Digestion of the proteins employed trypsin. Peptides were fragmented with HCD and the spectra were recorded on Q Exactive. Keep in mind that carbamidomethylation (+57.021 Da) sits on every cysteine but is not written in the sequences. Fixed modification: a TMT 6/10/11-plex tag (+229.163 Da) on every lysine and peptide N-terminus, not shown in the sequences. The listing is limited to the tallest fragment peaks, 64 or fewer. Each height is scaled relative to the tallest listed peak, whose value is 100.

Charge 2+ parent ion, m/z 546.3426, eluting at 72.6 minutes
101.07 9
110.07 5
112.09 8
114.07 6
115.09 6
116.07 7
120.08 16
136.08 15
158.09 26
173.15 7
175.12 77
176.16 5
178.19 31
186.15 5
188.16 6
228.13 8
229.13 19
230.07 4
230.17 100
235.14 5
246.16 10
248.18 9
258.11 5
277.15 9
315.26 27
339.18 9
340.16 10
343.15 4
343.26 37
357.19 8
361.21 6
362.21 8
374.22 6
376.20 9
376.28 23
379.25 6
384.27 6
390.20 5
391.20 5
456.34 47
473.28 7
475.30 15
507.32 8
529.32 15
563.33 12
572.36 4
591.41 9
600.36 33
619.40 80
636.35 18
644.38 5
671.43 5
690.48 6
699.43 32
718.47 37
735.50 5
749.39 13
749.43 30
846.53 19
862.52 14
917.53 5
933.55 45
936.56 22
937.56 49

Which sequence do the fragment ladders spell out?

The precursor ion at m/z 546.3426 carries charge 2+, so its neutral mass is 1090.671 Da.

y ladder, read from the C-terminal end, beginning with water plus a proton (19.018):
y1 175.12: +156.10 = R
y2 246.16: +71.04 = A
y3 374.22: +128.06 = Q
y4 473.28: +99.06 = V
y5 636.35: +163.07 = Y
y6 749.43: +113.08 = L/I
From the end of the y ladder to the whole peptide (MH+): 342.25 = L/I with the terminal +229.16

The b ions, taken from the N-terminus, build up from a proton (1.007):
b1 343.26: +342.25 = L/I with the terminal +229.16
b2 456.34: +113.08 = L/I
b3 619.40: +163.06 = Y
b4 718.47: +99.07 = V
b5 846.53: +128.06 = Q
How far from the last b ion to MH+ minus water? 227.14 = a gap that fits A + R, or L/I + N, or Q + V (order open)

The match is the peptide LLYVQAR. Its calculated mass is 1090.670 Da. Telling L from I takes more than these masses.

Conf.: confident
Fragment annotation: y1 = 175.12 | y2 = 246.16 | y3 = 374.22 | y4 = 473.28 | y5 = 636.35 | y6 = 749.43 | b1 = 343.26 | b2 = 456.34 | b3 = 619.40 | b4 = 718.47 | b5 = 846.53 | y1-NH3 = 158.09 | y2-NH3 = 229.13 | y3-NH3 = 357.19 | a1 = 315.26 | a3 = 591.41 | a4 = 690.48 | internal-VQ = 228.13 | internal-LY = 277.15 | internal-YVQ = 391.20 | imm. Q = 101.07 | imm. R-NH3 = 112.09 | imm. Y = 136.08 | tag ion = 230.17